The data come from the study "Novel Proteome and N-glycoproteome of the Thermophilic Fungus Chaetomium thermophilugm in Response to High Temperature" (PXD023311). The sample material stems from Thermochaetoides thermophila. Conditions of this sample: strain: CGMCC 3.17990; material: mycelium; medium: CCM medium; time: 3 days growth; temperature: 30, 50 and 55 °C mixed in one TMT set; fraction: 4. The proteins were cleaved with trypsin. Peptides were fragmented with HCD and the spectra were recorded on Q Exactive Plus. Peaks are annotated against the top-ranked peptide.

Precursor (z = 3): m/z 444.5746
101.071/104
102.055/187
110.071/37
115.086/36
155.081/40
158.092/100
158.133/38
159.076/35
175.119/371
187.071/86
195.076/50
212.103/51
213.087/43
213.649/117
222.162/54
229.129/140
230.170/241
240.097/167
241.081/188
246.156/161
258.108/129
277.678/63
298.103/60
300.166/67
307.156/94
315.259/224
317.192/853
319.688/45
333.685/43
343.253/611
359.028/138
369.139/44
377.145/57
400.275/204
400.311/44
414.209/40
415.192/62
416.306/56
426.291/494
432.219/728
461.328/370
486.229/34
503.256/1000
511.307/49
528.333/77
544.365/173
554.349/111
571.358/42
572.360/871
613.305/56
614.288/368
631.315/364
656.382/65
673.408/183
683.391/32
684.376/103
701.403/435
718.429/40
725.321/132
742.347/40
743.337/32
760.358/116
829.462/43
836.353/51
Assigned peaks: Q immonium at 101.071, E immonium at 102.055, y1-NH3 at 158.092, int(AD-CO) at 159.076, y1 at 175.119, int(AD) at 187.071, y2-NH3 at 229.129, tag ion at 230.170, int(QE-H2O) at 240.097, y2 at 246.156, int(QE) at 258.108, y3-NH3 at 300.166, y6-H2O++ at 307.156, a1 at 315.259, y3 at 317.192, b1 at 343.253, y4-H2O at 414.209, y4-NH3 at 415.192, a2 at 416.306, b2-H2O at 426.291, y4 at 432.219, y5-NH3 at 486.229, y5 at 503.256, a3 at 544.365, b3-H2O at 554.349, b3 at 572.360, y6-H2O at 613.305, y6-NH3 at 614.288, y6 at 631.315, a4 at 673.408, b4-H2O at 683.391, b4-NH3 at 684.376, b4 at 701.403, y7-H2O at 742.347, y7-NH3 at 743.337, y7 at 760.358, b5 at 829.462
First choice: [TMT6plex]-ITQEQADAAR - firm, 99%
PTMs: a TMT 6/10/11-plex tag on the N-terminus; Chemical formula: C52[13C]4H95N16[15N]O20; Precursor mass error: -1.8 ppm; Share of listed intensity explained: 80%; Cleavages seen: 8 of 9; Source protein: 3-hydroxybutyryl-CoA dehydrogenase-like protein (CTHT_0029120, G0S824); Order taken from the database: T2-Q3